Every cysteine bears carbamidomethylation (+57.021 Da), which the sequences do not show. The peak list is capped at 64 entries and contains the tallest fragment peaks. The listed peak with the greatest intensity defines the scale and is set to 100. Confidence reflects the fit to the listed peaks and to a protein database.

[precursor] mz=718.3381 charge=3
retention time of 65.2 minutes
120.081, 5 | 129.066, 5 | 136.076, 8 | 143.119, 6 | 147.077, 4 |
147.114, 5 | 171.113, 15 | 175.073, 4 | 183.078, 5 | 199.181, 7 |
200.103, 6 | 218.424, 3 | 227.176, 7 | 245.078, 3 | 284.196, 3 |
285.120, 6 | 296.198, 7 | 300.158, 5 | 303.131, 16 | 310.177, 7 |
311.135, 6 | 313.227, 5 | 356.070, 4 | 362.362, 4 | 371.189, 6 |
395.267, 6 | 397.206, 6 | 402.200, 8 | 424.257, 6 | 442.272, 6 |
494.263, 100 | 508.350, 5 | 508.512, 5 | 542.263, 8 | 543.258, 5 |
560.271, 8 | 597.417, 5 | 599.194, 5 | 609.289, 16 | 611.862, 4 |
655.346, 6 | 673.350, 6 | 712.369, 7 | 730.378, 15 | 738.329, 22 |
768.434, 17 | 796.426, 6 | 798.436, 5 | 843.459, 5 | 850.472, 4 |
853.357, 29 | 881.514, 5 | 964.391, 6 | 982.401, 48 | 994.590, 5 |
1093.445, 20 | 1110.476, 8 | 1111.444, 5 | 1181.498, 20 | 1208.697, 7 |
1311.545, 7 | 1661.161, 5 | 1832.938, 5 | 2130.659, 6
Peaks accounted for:
  136.08 imm. Y
  143.12 internal LG-28
  147.08 a2
  147.11 y1
  171.11 internal LG
  175.07 b2
  200.10 internal AQ
  245.08 internal ED
  284.20 internal LGL
  285.12 b3-18
  300.16 internal GLE
  303.13 b3
  310.18 y2
  397.21 y3
  402.20 b4
  494.26 y4
  542.26 b6-18
  560.27 b6
  609.29 y5
  655.35 b7-18
  673.35 b7
  712.37 b8-18
  730.38 b8
  738.33 y6
  843.46 b9
  853.36 y7
  964.39 y8-18
  982.40 y8
  1093.45 y9-17
  1110.48 y9
  1181.50 y10
Potential peptides:
  SSQVSALGLEAQEDEDPSYK - firm
PTMs: none
Formula: C90H141N23O38
Calculated monoisotopic mass: 2151.9808 Da
Precursor error: +5.4 ppm
Matched intensity: 69%
Bonds covered: 17 of 19
Measured neutral mass: 2151.992 Da
Residues the ladder does not order: S5-A6

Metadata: Taxonomy: Homo sapiens. Digestion protease: trypsin. Fragmentation was carried out by HCD.